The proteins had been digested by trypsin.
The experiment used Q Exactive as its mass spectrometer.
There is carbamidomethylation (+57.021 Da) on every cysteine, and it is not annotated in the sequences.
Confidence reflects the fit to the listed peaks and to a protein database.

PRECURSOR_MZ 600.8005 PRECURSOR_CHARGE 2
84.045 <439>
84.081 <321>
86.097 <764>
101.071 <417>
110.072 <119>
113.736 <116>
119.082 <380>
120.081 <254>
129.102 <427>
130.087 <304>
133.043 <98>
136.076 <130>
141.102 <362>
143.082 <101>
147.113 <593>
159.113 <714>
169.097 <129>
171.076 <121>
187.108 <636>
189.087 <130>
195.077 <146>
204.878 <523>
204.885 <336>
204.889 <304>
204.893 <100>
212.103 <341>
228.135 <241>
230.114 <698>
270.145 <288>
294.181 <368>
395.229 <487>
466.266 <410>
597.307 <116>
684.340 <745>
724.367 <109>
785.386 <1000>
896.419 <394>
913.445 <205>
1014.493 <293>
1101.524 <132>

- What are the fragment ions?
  {"y1": 147.113, "y2": 294.181, "y3": 395.229, "y4": 466.266, "y5": 597.307, "y6": 684.340, "y7": 785.386, "y8": 913.445, "y9": 1014.493, "y10": 1101.524, "b2": 187.108, "y1-H2O": 129.102, "y1-NH3": 130.087, "y8-NH3": 896.419, "b2-H2O": 169.097, "b3-H2O": 270.145, "a2": 159.113, "ST-H2O internal": 171.076, "ST internal": 189.087, "TQ-H2O internal": 212.103, "TQ internal": 230.114, "immonium Q-NH3": 84.045, "immonium K-NH3": 84.081, "immonium Q": 101.071, "immonium F": 120.081}

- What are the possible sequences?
  * VSTQTSMATFK (99%)

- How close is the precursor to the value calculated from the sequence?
  theoretical_mz=600.8001; error=+0.7 ppm.

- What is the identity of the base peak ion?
  m/z 785.386 is identified as y7, representing the last 7 residues (TSMATFK), charge 1+.

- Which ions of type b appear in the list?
  b2.